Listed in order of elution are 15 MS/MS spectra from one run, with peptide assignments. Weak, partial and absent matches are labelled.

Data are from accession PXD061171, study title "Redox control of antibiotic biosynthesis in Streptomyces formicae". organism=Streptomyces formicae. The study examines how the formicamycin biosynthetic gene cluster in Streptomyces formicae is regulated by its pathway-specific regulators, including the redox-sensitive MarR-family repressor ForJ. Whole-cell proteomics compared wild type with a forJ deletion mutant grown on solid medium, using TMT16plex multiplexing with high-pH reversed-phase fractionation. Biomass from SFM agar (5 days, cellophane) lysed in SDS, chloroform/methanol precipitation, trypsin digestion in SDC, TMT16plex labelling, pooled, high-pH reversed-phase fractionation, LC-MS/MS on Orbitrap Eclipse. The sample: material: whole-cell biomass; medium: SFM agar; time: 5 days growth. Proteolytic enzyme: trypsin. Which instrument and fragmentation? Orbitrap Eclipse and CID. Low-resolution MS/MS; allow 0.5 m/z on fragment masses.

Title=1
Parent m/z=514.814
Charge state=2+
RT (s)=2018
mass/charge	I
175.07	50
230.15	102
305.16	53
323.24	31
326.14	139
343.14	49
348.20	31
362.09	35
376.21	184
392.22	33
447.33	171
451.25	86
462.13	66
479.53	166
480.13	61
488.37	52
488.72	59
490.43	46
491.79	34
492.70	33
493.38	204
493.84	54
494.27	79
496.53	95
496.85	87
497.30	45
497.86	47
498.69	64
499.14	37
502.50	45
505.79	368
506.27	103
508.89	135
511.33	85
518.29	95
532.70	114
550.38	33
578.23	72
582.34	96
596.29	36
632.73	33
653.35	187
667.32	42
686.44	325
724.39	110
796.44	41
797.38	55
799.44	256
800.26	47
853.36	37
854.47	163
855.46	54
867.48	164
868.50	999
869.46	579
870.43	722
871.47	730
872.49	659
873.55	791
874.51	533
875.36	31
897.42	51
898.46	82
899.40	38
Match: (+304.21)-AAAPAPAR (0.65); or another sequence or form (0.35)
Annotation:
m/z 175.07: y1
m/z 326.14: y3-NH3
m/z 343.14: y3
m/z 348.20: a1
m/z 376.21: b1
m/z 447.33: b2
m/z 490.43: a3
m/z 505.79: prec-H2O++
m/z 511.33: y5
m/z 518.29: b3
m/z 582.34: y6
m/z 653.35: y7
m/z 686.44: b5
m/z 854.47: b7
m/z 855.46: b7 isotope

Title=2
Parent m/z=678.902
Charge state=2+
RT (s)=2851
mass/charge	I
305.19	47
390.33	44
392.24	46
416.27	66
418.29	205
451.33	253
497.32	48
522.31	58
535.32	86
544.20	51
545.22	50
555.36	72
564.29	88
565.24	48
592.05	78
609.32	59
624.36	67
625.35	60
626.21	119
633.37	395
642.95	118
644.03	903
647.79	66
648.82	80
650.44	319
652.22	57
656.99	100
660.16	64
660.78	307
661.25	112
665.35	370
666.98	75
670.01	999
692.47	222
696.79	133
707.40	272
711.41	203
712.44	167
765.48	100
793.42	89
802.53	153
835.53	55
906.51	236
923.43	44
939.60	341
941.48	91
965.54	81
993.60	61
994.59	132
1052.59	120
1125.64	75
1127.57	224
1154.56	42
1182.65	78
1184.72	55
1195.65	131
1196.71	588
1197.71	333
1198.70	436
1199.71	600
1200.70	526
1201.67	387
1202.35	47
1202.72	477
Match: (+304.21)-SSIDGAAK(+304.21) (0.60); or another sequence or form (0.40)
Annotation:
m/z 392.24: b1
m/z 451.33: y1 or a2
m/z 522.31: y2
m/z 564.29: a3
m/z 650.44: y4
m/z 670.01: prec-H2O++
m/z 707.40: b4
m/z 765.48: y5
m/z 835.53: b6
m/z 906.51: b7
m/z 965.54: y7

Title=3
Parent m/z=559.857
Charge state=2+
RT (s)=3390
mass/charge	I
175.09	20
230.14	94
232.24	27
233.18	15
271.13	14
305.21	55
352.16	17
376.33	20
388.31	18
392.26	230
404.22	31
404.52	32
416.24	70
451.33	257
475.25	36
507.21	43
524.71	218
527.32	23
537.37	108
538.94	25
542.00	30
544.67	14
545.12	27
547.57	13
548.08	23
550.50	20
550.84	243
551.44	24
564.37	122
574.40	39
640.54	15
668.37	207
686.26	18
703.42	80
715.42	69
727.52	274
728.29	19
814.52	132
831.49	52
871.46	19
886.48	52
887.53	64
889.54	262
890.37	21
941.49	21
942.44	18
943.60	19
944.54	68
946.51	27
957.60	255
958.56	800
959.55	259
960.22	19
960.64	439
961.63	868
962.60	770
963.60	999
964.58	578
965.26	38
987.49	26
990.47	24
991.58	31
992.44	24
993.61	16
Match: not identified

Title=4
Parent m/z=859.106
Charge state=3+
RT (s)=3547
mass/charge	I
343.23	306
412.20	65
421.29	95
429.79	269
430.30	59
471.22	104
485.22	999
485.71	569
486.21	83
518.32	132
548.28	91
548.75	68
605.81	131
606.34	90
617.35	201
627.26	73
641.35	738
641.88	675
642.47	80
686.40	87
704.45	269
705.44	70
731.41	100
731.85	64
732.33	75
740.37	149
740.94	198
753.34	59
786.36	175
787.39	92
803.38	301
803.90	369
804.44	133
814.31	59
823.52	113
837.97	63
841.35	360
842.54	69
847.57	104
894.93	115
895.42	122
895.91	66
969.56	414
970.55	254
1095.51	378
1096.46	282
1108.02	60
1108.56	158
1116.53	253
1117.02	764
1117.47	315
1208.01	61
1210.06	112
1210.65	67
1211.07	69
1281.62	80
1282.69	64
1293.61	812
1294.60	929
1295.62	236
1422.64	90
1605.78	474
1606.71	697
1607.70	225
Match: no peptide assigned

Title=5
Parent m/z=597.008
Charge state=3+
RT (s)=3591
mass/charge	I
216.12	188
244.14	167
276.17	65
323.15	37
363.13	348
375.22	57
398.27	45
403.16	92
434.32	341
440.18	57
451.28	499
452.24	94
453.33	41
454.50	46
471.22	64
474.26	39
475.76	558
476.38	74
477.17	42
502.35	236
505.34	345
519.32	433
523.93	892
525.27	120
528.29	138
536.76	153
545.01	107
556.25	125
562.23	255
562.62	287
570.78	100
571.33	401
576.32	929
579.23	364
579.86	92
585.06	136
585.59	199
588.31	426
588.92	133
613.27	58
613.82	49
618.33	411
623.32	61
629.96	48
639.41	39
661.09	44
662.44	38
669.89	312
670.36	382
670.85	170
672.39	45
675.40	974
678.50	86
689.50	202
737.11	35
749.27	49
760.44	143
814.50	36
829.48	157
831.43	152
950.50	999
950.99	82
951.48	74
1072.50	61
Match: (+304.21)-QGSATFGSANIK(+304.21) (0.65); or another sequence or form (0.35)
Annotation:
m/z 451.28: y1
m/z 452.24: y1 isotope
m/z 556.25: b9++
m/z 571.33: y8++
m/z 613.27: b10++
m/z 661.09: b11-H2O++
m/z 669.89: b11++
m/z 678.50: y3

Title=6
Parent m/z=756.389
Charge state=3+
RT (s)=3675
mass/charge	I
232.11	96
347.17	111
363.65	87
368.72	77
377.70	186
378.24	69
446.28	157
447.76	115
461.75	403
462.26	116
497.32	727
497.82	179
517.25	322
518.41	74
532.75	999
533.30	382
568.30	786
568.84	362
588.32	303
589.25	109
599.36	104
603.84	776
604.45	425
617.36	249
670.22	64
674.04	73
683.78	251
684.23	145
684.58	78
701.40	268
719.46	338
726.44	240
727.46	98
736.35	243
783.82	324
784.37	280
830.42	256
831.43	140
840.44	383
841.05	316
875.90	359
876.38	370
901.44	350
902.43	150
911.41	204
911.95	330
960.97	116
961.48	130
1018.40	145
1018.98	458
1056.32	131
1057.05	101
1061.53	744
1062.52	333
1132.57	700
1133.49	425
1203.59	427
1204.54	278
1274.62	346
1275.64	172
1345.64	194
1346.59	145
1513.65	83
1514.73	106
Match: none found

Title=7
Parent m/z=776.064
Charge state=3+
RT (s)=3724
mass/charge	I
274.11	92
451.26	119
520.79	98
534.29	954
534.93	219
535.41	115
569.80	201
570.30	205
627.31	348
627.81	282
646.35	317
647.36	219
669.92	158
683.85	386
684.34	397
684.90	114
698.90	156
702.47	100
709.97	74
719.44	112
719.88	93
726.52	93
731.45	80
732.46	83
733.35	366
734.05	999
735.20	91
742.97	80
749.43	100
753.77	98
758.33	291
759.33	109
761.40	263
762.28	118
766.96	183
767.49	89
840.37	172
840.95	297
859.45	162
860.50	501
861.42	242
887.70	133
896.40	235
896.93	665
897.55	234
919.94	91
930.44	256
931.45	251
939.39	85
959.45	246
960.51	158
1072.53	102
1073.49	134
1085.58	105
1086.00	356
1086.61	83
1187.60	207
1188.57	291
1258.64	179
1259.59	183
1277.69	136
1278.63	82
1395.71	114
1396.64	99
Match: no reliable match

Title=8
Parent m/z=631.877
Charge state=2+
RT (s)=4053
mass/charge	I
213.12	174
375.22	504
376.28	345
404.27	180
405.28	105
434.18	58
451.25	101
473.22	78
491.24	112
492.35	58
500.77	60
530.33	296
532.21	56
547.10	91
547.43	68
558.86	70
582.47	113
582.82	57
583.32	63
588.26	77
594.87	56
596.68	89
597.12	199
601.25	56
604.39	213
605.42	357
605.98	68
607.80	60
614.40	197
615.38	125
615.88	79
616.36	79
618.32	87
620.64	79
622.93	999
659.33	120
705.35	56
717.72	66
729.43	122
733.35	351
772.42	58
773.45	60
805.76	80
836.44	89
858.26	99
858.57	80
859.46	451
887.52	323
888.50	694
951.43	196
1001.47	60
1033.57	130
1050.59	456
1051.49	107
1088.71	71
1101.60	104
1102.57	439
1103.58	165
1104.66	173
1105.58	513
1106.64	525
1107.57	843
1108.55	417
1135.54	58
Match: no reliable match

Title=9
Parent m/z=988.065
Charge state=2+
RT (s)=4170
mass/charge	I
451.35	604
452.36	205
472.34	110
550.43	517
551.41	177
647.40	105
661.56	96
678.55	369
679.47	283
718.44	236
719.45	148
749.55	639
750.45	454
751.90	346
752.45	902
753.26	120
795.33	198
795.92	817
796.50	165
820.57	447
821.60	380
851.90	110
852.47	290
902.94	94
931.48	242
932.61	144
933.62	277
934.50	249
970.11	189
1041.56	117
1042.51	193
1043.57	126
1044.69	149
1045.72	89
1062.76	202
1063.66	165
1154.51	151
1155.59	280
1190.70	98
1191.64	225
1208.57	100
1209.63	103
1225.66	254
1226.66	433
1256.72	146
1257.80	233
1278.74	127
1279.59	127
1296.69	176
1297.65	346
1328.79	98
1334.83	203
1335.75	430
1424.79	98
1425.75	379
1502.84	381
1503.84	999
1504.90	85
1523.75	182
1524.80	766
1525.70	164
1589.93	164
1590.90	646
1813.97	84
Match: no reliable match

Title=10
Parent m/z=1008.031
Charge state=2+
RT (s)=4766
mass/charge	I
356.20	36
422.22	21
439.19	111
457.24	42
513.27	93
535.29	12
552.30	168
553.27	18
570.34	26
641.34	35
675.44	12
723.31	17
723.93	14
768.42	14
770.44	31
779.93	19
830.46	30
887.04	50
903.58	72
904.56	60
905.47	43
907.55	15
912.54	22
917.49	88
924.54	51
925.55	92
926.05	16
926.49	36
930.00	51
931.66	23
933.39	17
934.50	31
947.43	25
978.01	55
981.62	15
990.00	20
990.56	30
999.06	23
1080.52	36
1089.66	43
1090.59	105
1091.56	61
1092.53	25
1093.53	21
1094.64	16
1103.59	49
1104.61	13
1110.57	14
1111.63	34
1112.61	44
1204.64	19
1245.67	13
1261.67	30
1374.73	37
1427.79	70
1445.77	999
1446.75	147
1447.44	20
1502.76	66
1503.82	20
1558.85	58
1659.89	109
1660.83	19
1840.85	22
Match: none found

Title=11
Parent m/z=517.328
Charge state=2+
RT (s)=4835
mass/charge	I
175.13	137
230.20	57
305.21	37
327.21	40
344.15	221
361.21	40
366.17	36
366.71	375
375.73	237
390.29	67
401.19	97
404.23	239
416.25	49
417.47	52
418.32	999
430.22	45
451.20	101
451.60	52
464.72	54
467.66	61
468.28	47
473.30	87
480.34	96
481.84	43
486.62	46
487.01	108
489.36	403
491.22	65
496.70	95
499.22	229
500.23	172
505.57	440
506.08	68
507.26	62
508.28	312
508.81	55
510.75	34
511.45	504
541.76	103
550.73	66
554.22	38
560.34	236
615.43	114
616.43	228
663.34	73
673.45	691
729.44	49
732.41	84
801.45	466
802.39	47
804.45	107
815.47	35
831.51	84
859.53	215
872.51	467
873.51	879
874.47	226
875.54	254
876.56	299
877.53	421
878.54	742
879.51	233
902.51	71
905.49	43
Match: no reliable match

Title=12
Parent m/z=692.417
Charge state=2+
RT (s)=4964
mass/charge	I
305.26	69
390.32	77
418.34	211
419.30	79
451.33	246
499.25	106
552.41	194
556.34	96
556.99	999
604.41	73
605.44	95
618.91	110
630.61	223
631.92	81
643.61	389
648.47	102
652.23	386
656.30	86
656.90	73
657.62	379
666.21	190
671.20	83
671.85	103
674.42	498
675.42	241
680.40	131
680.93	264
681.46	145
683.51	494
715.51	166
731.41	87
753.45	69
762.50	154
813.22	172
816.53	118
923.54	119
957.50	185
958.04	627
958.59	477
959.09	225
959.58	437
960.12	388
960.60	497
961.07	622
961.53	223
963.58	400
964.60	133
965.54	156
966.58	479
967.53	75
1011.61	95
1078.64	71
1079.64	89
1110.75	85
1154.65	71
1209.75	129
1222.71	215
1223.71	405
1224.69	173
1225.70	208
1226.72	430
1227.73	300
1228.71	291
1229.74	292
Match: unknown

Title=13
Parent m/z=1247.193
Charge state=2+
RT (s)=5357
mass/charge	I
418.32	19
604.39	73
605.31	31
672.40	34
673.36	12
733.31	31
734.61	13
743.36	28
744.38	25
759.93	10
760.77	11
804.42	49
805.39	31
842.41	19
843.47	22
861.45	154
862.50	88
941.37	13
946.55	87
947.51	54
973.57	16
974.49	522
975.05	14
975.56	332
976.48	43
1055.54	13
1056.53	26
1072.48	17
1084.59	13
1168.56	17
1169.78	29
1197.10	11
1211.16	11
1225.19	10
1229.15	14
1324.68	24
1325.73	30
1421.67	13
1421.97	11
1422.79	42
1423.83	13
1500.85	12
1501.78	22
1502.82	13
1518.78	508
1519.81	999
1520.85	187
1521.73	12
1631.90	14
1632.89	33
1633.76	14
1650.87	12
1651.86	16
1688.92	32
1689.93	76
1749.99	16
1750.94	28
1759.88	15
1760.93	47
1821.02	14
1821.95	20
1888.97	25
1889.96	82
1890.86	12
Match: no peptide assigned

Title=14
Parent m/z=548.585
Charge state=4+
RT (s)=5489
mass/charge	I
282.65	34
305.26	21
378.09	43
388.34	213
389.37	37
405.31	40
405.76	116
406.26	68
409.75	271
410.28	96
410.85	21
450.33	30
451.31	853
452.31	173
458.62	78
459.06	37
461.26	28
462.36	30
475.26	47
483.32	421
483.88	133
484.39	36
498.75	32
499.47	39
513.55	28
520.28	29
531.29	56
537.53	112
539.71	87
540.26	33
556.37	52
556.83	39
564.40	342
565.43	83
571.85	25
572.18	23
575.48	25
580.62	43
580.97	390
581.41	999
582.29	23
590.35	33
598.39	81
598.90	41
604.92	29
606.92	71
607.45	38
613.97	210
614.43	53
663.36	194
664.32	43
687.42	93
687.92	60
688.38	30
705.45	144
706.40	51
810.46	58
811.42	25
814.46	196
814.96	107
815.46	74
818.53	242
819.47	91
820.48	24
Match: not identified

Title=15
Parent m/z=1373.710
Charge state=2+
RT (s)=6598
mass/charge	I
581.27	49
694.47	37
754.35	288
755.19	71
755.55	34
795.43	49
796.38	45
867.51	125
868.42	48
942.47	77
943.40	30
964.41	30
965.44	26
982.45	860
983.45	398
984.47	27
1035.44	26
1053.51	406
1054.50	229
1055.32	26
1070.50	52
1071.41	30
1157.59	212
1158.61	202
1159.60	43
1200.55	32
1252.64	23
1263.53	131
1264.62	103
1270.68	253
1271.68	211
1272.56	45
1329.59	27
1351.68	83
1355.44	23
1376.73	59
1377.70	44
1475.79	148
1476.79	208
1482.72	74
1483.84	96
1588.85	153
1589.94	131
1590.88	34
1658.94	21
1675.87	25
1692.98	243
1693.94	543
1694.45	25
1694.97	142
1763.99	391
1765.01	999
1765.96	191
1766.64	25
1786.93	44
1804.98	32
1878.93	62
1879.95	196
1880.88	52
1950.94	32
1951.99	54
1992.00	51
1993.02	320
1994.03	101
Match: not identified